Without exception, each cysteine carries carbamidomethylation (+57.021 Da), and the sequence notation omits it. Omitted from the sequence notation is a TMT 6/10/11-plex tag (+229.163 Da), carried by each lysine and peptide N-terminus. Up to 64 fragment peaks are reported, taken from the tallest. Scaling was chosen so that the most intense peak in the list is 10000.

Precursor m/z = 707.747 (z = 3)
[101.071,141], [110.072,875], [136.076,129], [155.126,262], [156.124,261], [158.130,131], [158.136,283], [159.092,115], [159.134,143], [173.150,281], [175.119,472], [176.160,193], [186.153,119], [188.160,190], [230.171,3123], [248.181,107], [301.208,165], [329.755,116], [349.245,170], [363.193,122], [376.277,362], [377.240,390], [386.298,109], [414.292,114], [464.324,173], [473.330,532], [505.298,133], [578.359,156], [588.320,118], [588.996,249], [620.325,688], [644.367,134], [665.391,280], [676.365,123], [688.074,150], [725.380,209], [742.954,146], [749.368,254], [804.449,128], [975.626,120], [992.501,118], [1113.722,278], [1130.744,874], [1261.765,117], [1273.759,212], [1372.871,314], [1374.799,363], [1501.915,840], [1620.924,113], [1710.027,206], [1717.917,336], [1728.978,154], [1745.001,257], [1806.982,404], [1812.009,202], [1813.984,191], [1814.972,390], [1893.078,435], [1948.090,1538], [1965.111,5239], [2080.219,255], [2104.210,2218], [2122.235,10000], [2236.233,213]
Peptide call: FQDELESGKRPK
ID confidence: 90%
Modifications: only the fixed ones; Molecular formula: C86[13C]12H160N21[15N]3O27; Bonds covered: 7 of 11; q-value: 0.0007
Annotation:
- y1, 376.277
- y2, 473.330
- y6, 1130.744
- y8, 1372.871
- y9, 1501.915
- y11, 1745.001
- b1, 377.240
- b2, 505.298
- b3, 620.325
- b4, 749.368
- y6-NH3, 1113.722
- y9-NH3^2, 742.954
- a1, 349.245
- imm. Q, 101.071
- intact tag, 230.171

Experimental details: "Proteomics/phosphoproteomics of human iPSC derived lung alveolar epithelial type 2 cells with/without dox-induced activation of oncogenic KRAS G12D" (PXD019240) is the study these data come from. Organism(s): Homo sapiens. The sample: strain: iPSC line with NKX2-1 GFP and SFTPC tdTomato reporters; material: iPSC-derived alveolar epithelial type 2 cells; genotype: doxycycline-inducible KRAS G12D in AAVS1; extract: whole proteome; tmt mix: doxycycline vs vehicle. Peptides were produced with trypsin as the protease. For these measurements the instrument was Q Exactive HF-X. The peak lists were processed by MaxQuant, which moves fragments of known charge to their 1+ m/z.